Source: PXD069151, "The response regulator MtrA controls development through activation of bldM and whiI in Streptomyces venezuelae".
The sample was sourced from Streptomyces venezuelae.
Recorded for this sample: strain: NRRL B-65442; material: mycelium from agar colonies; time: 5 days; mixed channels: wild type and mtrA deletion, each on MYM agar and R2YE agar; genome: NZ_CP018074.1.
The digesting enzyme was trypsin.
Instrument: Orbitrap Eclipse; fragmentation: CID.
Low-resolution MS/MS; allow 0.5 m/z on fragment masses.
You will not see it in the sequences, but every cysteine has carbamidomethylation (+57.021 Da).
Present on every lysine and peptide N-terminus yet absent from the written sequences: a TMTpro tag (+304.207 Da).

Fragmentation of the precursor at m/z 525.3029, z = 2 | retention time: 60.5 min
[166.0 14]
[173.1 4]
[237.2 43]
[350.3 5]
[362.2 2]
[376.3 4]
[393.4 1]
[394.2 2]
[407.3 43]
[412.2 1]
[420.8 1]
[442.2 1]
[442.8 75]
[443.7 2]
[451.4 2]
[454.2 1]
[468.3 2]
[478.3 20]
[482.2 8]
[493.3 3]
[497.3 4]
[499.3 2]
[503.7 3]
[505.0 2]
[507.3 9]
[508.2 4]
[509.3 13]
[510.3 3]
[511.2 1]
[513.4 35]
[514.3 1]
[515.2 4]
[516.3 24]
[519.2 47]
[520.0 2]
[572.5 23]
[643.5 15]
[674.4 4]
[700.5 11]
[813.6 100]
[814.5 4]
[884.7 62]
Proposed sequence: APVAGIAM[+15.9949]
Confidence in the match: almost certain
Modifications: oxidation on M8; Chemical formula: C40[13C]7H81N9[15N]2O13S; Intensity explained: 61%; Cleavages seen: 6 of 7; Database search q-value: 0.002; Protein match: Polyribonucleotide nucleotidyltransferase (pnp, A0A5P2CZP6); Protein positions: 483-490; Termini: one end was not made by the enzyme
Explained peaks: 813.6 = b6; 884.7 = b7; 237.2 = y2; 407.3 = y4; 516.3 = precursor-H2O 2+; 572.5 = b3; 478.3 = y5; 643.5 = b4; 166.0 = y1; 700.5 = b5; 350.3 = y3; 376.3 = b1; 674.4 = y7; 814.5 = b6 13C